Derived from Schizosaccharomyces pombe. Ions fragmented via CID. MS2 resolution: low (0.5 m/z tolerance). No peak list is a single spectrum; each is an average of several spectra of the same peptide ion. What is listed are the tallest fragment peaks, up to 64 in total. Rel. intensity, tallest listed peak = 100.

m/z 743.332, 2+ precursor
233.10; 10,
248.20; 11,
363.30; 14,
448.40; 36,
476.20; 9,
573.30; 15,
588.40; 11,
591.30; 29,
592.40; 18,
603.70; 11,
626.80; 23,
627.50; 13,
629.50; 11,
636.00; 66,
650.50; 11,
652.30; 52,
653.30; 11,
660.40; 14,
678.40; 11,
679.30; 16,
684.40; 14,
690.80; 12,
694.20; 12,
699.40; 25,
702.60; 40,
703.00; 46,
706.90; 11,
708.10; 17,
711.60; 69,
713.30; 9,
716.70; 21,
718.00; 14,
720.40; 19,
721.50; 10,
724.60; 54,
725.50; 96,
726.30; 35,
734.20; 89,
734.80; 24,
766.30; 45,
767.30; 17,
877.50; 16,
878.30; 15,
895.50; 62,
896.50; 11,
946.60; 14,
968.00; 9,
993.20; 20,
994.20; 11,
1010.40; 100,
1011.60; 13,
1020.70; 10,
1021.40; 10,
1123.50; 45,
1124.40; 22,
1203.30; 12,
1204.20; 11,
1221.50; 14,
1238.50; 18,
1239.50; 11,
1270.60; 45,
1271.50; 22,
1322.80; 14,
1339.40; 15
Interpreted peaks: y2 at 248.20, y6 at 652.30, y7 at 766.30, y8 at 895.50, y9 at 1010.40, y10 at 1123.50, y11 at 1270.60, y11²⁺ at 636.00, b3 at 363.30, b4 at 476.20, b5 at 591.30, b6 at 720.40, b11 at 1238.50, b12 at 1339.40, y8-H2O at 877.50, b5-H2O at 573.30, b9-NH3 at 1021.40, b11-NH3 at 1221.50, y4 or y8²⁺ at 448.40, prec-H2O²⁺ at 734.20, y6+i at 653.30, b6+i at 721.50, y7+i at 767.30, y8+i at 896.50, y9+i at 1011.60, y10+i at 1124.40, b11+i at 1239.50, y11+i at 1271.50
Possible identities:
1. SQM[Oxidation]LDENGM[Oxidation]SITK, probability 99%
Modifications: oxidation on M3 and oxidation on M9; Chemical formula: C58H100N16O25S2; Intensity explained: 52%; Residues whose order the peaks leave open: S1-Q2, G8-I11